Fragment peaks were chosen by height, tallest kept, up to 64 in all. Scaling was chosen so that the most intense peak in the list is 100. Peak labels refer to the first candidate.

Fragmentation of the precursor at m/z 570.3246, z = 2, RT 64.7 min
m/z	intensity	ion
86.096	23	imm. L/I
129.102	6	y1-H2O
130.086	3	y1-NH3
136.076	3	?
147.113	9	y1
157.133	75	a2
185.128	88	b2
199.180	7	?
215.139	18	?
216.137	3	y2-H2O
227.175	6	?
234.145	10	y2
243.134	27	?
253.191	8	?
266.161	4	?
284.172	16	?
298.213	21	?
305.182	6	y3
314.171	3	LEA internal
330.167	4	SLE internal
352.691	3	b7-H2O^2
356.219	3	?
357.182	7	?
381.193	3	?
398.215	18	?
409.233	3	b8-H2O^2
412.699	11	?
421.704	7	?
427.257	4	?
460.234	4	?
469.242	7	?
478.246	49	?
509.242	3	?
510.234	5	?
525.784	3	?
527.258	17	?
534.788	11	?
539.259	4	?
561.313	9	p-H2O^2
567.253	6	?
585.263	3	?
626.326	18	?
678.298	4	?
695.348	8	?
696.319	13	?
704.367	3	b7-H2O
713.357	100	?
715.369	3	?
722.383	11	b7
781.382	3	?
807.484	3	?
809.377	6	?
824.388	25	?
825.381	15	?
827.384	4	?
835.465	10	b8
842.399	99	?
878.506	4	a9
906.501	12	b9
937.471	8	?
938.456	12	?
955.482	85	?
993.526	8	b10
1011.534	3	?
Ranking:
1. IASLEAHLASK, probability 90%
2. IALSEAHLASK, probability 5%
Two adjacent residues could be the other way round.
Modified residues: none; Precursor error: +0.0 ppm; Share of listed intensity explained: 30%; Bond coverage: 5 of 10; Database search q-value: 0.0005
Another precursor seems to contribute: ALLESVENHK (2+, m/z 570.31): y2 284.172, b3 298.213, y3 398.215, b4 427.257, y4 527.258, y5 626.326, y6 713.357, y7 842.399, y8 955.482

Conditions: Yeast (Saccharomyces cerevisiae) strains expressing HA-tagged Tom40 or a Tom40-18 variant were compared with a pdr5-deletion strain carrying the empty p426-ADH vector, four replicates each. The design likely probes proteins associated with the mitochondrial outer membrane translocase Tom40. Recorded for this sample: organism: Saccharomyces cerevisiae. Proteins were digested with trypsin. Fragmentation technique: HCD.